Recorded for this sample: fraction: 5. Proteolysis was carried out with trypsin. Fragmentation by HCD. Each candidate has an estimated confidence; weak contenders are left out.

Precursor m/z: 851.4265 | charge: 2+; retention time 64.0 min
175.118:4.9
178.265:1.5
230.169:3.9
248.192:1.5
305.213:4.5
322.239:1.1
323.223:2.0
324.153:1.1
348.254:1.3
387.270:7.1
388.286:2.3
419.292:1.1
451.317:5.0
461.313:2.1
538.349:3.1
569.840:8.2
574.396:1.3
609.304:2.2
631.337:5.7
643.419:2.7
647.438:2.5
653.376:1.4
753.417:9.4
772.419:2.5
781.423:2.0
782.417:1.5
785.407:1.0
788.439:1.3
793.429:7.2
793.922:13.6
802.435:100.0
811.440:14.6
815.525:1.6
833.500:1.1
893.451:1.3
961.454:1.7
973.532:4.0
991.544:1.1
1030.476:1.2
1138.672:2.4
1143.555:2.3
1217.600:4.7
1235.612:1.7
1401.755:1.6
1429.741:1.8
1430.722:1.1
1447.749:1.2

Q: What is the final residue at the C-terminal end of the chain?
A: R (arginine).

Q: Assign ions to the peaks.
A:
- p-H3PO4++, 802.435
- y(3), 387.270
- y(5), 631.337
- y(1), 175.118
- b(8)-H3PO4, 1217.600
- intact tag, 305.213
- b(6)-H3PO4, 973.532
- b(3)-H3PO4, 643.419
- y(10)-H3PO4, 1143.555
- b(8)-H3PO4++, 609.304
- b(1), 461.313
- b(10)-H3PO4, 1429.741
- y(8), 961.454
- b(2), 574.396
- y(9)-H3PO4, 1030.476

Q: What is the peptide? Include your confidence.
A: [TMTpro]-RLS[Phospho]QSDEDVIR [95%]

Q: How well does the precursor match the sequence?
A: The deviation from the calculated m/z of 851.4282 is -2.0 ppm.

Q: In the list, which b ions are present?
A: b1 and b2.